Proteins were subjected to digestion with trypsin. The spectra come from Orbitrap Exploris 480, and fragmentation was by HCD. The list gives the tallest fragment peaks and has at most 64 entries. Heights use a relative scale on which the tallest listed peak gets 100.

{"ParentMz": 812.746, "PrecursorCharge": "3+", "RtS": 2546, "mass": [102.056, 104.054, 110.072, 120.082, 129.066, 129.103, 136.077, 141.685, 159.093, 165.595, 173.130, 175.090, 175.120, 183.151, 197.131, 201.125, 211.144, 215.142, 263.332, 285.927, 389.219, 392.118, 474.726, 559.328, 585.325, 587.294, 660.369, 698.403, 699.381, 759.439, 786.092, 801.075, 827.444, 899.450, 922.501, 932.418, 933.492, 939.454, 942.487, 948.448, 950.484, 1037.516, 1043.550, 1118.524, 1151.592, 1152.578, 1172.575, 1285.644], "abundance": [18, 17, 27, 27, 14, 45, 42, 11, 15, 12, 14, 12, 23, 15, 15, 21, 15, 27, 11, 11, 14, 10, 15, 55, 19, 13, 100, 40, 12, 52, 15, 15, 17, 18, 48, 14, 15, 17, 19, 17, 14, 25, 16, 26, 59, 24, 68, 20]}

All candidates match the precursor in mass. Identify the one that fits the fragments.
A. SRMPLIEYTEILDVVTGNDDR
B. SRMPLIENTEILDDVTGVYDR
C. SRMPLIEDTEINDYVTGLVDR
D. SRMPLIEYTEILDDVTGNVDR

C = SRMPLIEDTEINDYVTGLVDR. b and y ions matched to peaks: 4 for A, 5 for B, 15 for C and 5 for D.

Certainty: secure
Fragment matches: immonium E = 102.056 | immonium M = 104.054 | immonium Y = 136.077 | internal VT-CO = 173.130 | y1 = 175.120 | internal PL-CO = 183.151 | internal VT = 201.125 | internal PL = 211.144 | y3 = 389.219 | y5 = 559.328 | b5 = 585.325 | y6 = 660.369 | b6 = 698.403 | y7 = 759.439 | b7 = 827.444 | y8 = 922.501 | b16 2+ = 939.454 | b8 = 942.487 | y9 = 1037.516 | y10 = 1151.592 | b10 = 1172.575 | b11 = 1285.644